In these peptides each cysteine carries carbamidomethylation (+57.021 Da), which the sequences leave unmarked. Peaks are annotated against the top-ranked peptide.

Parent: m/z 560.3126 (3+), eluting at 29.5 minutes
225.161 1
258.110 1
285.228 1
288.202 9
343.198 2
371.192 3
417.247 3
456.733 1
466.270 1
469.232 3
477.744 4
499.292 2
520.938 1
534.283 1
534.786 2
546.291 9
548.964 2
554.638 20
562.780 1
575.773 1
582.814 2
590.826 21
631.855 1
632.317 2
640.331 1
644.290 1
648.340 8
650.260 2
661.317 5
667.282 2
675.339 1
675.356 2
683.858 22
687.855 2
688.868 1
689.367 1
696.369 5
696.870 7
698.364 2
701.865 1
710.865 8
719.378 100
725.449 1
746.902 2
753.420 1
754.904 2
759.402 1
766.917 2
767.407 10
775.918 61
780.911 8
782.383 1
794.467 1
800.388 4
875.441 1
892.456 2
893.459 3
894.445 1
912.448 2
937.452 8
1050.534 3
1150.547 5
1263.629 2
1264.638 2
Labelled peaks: none made
Interpretation: no peptide assigned

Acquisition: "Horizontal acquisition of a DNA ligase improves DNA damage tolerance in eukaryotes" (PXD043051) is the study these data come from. Sample source (organism): Adineta vaga. Digestion: trypsin. Measurements were performed with timsTOF Pro as the instrument.